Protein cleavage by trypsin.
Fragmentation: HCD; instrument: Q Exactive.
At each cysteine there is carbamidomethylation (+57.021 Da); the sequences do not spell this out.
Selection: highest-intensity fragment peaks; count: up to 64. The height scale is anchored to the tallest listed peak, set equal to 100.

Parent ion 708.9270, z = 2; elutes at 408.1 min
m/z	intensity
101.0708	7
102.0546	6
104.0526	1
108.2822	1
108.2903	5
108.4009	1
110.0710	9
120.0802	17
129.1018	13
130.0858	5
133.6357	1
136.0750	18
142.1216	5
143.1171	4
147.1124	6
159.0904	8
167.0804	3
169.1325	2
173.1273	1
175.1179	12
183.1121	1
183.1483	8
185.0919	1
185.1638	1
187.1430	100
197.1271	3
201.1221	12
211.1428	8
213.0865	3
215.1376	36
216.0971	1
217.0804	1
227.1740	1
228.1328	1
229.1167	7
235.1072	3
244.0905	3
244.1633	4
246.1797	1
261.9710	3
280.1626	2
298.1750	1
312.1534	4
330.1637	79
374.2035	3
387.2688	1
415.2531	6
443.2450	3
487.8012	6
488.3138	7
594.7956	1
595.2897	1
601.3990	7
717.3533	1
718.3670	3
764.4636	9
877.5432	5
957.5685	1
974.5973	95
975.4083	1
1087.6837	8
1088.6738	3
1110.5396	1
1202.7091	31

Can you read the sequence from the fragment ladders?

The neutral mass calculated from the precursor m/z 708.9270 and charge 2+ is 1415.839 Da.

y ions, from the C-terminus, starting at water plus a proton (19.018):
y1 175.1179: +156.1001 = R
y3 387.2688: +212.1509 = a gap consistent with L/I + V
y4 488.3138: +101.0450 = T
y5 601.3990: +113.0852 = L/I
y6 764.4636: +163.0646 = Y
y7 877.5432: +113.0796 = L/I
y8 974.5973: +97.0541 = P
y9 1087.6837: +113.0864 = L/I
y10 1202.7091: +115.0254 = D
MH+ minus the last y ion: 214.14 = a gap consistent with L/I + T

b series | from N-terminus | start H+ (1.007):
b2 215.1376: +214.1303 = a gap consistent with L/I + T
b3 330.1637: +115.0261 = D
b4 443.2450: +113.0813 = L/I

These steps get as far as {214.1303}DLPLYLT{212.1509}R, leaving the gaps open. Each L may be isoleucine.

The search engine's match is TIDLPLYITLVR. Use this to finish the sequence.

214.1303 Da is TI, whose residues add up to 214.132.
212.1509 Da is LV, whose residues add up to 212.152.
Peptide mass: 1415.839 Da (calculated).

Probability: 99%
Ion assignments: 187.1430 (a2+); 974.5973 (y8+); 330.1637 (b3+); 215.1376 (b2+); 1202.7091 (y10+); 136.0750 (imm(Y)); 201.1221 (int(ID-CO)); 175.1179 (y1+); 764.4636 (y6+); 211.1428 (int(LP)); 1087.6837 (y9+); 183.1483 (int(LP-CO)); 229.1167 (int(ID)); 601.3990 (y5+); 488.3138 (y4+); 415.2531 (a4+); 487.8012 (y8++); 877.5432 (y7+); 312.1534 (b3-H2O+); 197.1271 (b2-H2O+); 374.2035 (int(PLY)); 443.2450 (b4+); 957.5685 (y8-NH3+); 387.2688 (y3+)